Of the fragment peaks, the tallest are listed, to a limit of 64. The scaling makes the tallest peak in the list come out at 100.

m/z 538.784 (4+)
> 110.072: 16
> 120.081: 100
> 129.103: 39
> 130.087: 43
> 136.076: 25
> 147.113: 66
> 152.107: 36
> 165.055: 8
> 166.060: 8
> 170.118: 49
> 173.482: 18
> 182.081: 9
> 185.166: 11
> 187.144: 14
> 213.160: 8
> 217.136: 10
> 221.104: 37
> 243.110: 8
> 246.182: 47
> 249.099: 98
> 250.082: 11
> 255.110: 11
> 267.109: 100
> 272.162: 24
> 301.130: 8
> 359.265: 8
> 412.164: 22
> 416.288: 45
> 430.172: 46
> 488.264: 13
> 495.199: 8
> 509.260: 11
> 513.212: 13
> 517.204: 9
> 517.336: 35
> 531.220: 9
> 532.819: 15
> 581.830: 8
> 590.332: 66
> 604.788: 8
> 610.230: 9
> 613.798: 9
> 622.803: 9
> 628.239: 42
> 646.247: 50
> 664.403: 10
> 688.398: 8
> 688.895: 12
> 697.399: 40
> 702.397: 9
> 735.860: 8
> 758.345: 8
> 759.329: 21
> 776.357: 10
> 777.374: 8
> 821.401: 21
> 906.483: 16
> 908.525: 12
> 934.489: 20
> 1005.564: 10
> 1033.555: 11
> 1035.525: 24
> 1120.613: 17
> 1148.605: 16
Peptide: EHYTDLK[hydroxyisobutyryl]DRPFFTGLVK (90%)
PTMs: hydroxyisobutyrylation on K7; Molecular formula: C100H150N24O29; Calculated mass: 2151.1001 Da; Backbone bonds with an ion: 14 of 16; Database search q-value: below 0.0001; Measured neutral mass: 2151.107 Da; Residues the ladder does not order: E1-H2, P10-F11
Fragment annotation:
> 110.072: 16 (imm(H))
> 120.081: 100 (imm(F))
> 129.103: 39 (y(1)-18)
> 130.087: 43 (y(1)-17)
> 136.076: 25 (imm(Y))
> 147.113: 66 (y(1))
> 152.107: 36 (?)
> 165.055: 8 (?)
> 166.060: 8 (?)
> 170.118: 49 (?)
> 173.482: 18 (?)
> 182.081: 9 (?)
> 185.166: 11 (LV-28 internal)
> 187.144: 14 (?)
> 213.160: 8 (LV internal)
> 217.136: 10 (?)
> 221.104: 37 (?)
> 243.110: 8 (?)
> 246.182: 47 (y(2))
> 249.099: 98 (b(2)-18)
> 250.082: 11 (?)
> 255.110: 11 (?)
> 267.109: 100 (b(2))
> 272.162: 24 (TGL internal)
> 301.130: 8 (HY internal)
> 359.265: 8 (y(3))
> 412.164: 22 (b(3)-18)
> 416.288: 45 (y(4))
> 430.172: 46 (b(3))
> 488.264: 13 (?)
> 495.199: 8 (?)
> 509.260: 11 (?)
> 513.212: 13 (b(4)-18)
> 517.204: 9 (HYTD internal)
> 517.336: 35 (y(5))
> 531.220: 9 (b(4))
> 532.819: 15 (y(9)^2)
> 581.830: 8 (?)
> 590.332: 66 (y(10)^2)
> 604.788: 8 (?)
> 610.230: 9 (?)
> 613.798: 9 (b(9)-18^2)
> 622.803: 9 (b(9)^2)
> 628.239: 42 (b(5)-18)
> 646.247: 50 (b(5))
> 664.403: 10 (y(6))
> 688.398: 8 (y(11)-18^2)
> 688.895: 12 (y(11)-18^2 13C)
> 697.399: 40 (y(11)^2)
> 702.397: 9 (?)
> 735.860: 8 (b(11)-18^2)
> 758.345: 8 (?)
> 759.329: 21 (b(6))
> 776.357: 10 (?)
> 777.374: 8 (?)
> 821.401: 21 (?)
> 906.483: 16 (?)
> 908.525: 12 (y(8))
> 934.489: 20 (?)
> 1005.564: 10 (?)
> 1033.555: 11 (?)
> 1035.525: 24 (?)
> 1120.613: 17 (?)
> 1148.605: 16 (?)

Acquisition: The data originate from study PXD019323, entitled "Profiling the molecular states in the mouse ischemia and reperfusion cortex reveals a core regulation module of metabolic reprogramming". Organism of origin: Mus musculus. Proteins were cut into peptides with trypsin. Which instrument and fragmentation? Q Exactive Plus and HCD.